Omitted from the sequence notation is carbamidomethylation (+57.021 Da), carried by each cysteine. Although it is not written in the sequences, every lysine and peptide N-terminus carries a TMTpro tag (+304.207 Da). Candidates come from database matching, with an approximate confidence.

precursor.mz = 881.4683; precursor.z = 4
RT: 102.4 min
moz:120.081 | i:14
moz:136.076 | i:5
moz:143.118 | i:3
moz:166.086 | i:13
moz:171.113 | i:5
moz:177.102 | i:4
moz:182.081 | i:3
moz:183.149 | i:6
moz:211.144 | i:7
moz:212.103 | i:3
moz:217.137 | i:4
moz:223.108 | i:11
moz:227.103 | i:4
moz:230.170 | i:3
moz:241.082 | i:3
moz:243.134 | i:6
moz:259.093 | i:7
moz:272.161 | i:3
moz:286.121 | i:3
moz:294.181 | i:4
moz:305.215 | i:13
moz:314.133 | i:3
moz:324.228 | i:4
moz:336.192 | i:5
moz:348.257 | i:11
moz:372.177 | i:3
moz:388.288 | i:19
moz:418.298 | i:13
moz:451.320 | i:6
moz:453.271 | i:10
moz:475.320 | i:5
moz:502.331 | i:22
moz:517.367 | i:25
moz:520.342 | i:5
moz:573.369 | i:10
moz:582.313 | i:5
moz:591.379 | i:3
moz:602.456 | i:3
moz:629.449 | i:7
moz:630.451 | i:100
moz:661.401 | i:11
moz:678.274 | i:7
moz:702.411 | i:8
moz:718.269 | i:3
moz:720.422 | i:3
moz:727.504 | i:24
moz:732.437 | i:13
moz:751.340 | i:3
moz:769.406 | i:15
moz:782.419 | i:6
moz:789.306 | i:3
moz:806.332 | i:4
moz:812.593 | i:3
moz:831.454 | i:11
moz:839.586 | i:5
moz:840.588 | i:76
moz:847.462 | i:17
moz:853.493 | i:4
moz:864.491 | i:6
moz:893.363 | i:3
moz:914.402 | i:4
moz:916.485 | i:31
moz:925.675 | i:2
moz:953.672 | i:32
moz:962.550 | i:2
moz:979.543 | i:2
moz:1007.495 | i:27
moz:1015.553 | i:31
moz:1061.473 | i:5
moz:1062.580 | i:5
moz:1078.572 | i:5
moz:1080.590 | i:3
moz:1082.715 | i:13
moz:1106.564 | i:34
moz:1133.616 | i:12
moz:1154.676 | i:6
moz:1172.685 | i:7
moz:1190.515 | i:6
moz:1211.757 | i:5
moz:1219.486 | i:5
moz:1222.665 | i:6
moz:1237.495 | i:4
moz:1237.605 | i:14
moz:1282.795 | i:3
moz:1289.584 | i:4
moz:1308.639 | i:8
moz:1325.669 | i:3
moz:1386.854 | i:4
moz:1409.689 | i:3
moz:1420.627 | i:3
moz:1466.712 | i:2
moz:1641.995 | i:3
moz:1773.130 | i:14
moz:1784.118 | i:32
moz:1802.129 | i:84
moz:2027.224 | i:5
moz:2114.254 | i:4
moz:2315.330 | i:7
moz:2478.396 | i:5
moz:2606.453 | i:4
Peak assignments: b3 = 630.45; b11 = 1802.13; b5 = 840.59; b6 = 953.67; b11-H2O = 1784.12; b2 = 517.37; b4 = 727.50; internal-SK-H2O = 502.33; imm. F = 120.08; y1 = 166.09; b1 = 418.30; b7 = 1082.72; cleaved tag = 305.22; y2 = 223.11; internal-PLIE = 453.27; internal-ASK-H2O = 573.37; internal-IP = 211.14; internal-PESSNY = 678.27; internal-EE = 259.09; internal-IP-CO = 183.15; internal-IE = 243.13; internal-SK = 520.34; internal-PLIEE = 582.31; b8 = 1211.76; imm. Y = 136.08; y3 = 336.19; internal-IG = 171.11; internal-IPL = 324.23; internal-PE = 227.10; b9 = 1282.80; internal-IG-CO = 143.12; internal-IEE = 372.18; internal-EASK = 720.42; a5 = 812.59; internal-PES = 314.13; internal-ASK = 591.38; internal-EE-H2O = 241.08; a3 = 602.46; a6 = 925.68
Top candidate: IVIPLIEEASKPESSNYGASSSSTMIGF (90%)
Modified residues: only the fixed ones | Elemental formula: C144[13C]14H254N32[15N]4O51S | Precursor error: -0.6 ppm | Matched intensity: 56% | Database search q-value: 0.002 | Protein match: Phosphodiesterase (Pde1a, A0A8I5Y792) | Location: 462-489 | Species: Rattus norvegicus | Neutral mass: 3521.844 Da | Cleavage: one end was not made by the enzyme | Residues whose order the peaks leave open: S10-K11, P12-M25

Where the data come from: Organism(s): Rattus norvegicus. The sample: material: hippocampus; time: aged (70 weeks old at start); tmt mix: ethanol gavage and water gavage rats; fraction: 10. The proteins underwent trypsin digestion. MS used: Q Exactive HF.